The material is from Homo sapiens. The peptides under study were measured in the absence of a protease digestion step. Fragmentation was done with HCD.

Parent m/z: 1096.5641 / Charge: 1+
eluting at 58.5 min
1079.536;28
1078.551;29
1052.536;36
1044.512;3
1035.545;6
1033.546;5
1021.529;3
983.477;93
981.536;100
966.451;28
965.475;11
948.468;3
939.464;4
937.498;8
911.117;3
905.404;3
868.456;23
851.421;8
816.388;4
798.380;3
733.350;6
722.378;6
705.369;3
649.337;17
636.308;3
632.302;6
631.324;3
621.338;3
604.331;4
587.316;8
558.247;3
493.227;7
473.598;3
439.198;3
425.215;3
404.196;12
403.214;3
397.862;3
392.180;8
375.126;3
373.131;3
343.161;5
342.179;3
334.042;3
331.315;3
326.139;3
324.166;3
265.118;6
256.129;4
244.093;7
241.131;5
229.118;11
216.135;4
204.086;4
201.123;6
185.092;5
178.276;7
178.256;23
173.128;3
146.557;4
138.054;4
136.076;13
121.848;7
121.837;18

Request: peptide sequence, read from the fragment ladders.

Given a precursor m/z of 1096.5641 and a charge of 1+, the neutral mass equals 1095.557 Da.

The y series goes from the C-terminus, and its starting value is water plus a proton (19.018):
y ion 604.331: +585.313 = unidentified residues
y ion 868.456: +264.125 = tentatively T + Y, order unknown
y ion 981.536: +113.080 = L/I
The last y ion falls 115.03 short of MH+, which corresponds to D

b series, read from the N-terminus, starting from a proton (1.007):
b2 229.118: +228.111 = tentatively D + L/I, or E + V, or M + P, order unknown
b3 392.180: +163.062 = Y
b4 493.227: +101.047 = T
b5 649.337: +156.110 = R
b7 851.421: +202.084 = tentatively A + M, or C + V, or T + T, order unknown
b8 965.475: +114.054 = N
From the last b ion up to MH+ less water: 113.08 = L/I

Reading, N- to C-terminus: DLYTR<202.084>NL (unresolved stretches are given as masses). Each L may be isoleucine.

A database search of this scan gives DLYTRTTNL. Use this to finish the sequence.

TT accounts for the 202.084 gap (calc. 202.095).
Its calculated mass is 1095.556 Da, and the precursor gives 1095.557.

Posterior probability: 99%
Fragment annotation: imm Y at 136.08 | a2 at 201.12 | b2 at 229.12 | internal YT at 265.12 | b3 at 392.18 | b4 at 493.23 | y5-NH3 at 587.32 | y5 at 604.33 | a5 at 621.34 | b5-H2O at 631.32 | b5-NH3 at 632.30 | b5 at 649.34 | b6-NH3 at 733.35 | b7 at 851.42 | y7 at 868.46 | b8 at 965.48 | y8 at 981.54 | parent-H2O at 1078.55 | parent-NH3 at 1079.54